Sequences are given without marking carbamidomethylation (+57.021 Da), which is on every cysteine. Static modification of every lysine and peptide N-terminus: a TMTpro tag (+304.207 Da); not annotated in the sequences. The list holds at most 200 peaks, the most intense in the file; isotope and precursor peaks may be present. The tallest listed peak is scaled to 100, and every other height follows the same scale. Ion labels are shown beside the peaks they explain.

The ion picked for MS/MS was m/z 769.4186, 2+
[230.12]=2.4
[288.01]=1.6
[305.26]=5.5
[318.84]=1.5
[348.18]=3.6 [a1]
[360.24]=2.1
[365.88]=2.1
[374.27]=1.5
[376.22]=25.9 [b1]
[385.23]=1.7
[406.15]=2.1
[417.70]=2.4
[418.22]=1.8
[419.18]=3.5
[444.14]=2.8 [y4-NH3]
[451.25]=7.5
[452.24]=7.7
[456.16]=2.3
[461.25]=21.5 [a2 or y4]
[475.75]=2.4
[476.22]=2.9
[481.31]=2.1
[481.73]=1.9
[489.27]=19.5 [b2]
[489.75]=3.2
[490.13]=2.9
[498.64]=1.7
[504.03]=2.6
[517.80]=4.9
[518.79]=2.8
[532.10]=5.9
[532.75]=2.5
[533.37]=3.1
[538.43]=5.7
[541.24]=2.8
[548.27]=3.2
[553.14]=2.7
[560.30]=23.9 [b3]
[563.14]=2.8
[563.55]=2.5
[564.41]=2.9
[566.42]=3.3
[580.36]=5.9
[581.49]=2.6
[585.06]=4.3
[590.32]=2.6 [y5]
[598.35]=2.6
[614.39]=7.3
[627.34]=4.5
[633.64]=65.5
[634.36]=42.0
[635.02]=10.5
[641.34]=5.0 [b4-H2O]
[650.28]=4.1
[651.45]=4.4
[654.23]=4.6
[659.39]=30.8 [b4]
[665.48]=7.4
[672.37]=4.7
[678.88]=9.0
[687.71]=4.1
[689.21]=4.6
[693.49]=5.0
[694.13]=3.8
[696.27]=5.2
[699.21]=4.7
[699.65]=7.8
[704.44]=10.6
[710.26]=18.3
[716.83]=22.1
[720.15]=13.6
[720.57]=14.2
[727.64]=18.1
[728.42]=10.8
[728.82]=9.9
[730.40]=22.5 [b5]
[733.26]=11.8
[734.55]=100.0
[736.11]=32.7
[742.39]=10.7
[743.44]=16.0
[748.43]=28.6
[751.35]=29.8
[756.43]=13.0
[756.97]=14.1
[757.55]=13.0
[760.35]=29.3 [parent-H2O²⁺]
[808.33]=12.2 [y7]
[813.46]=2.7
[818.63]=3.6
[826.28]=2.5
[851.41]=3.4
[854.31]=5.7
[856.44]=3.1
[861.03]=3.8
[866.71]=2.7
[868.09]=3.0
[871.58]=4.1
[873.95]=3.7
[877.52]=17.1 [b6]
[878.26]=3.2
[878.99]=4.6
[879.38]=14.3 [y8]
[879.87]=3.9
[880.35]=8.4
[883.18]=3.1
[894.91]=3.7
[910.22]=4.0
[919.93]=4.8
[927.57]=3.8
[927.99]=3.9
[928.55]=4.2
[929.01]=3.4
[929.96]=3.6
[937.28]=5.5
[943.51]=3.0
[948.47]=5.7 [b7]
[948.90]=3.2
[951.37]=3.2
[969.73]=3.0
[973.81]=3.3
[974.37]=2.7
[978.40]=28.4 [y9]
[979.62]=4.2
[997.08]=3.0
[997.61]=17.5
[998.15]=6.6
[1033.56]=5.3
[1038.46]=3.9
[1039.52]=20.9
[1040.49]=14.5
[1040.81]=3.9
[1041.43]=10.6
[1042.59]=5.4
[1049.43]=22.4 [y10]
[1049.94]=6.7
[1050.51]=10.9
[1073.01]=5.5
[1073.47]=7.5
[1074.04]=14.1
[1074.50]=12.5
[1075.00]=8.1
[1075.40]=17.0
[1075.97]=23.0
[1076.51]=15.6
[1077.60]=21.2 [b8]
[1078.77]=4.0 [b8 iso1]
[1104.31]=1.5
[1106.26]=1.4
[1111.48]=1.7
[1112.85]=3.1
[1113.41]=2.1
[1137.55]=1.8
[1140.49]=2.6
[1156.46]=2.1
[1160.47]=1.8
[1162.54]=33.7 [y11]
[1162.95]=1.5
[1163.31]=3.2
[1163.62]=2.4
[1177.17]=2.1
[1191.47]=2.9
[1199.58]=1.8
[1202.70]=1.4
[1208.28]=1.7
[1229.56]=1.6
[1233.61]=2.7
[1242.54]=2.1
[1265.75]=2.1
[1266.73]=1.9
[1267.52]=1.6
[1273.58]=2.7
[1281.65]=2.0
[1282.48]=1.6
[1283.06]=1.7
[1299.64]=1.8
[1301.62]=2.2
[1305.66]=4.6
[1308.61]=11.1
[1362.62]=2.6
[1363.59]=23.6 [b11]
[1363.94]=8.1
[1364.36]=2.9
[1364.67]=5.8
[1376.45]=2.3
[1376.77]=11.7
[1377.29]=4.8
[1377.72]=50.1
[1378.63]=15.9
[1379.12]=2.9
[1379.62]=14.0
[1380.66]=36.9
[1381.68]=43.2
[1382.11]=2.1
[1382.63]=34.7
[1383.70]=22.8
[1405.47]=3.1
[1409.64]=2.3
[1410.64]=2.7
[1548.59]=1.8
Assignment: ALAVAFAENGDR, confident
Monoisotopic mass: 1536.8221 Da
Error: +0.4 ppm
Intensity explained: 21%
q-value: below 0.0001
Source protein: 3-oxoacyl-[acyl-carrier protein] reductase (KY5_1820, A0A291Q5M2)
Protein positions: 22-33
Taxon: Streptomyces formicae

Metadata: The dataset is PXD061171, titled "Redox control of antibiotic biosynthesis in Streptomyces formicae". The analysed material came from Streptomyces formicae. Conditions of this sample: material: whole-cell biomass; medium: SFM agar; time: 5 days growth. Digestion: trypsin. The mass spectrometer used was Orbitrap Eclipse, with CID as the fragmentation method. Fragment m/z values are accurate only to about 0.5.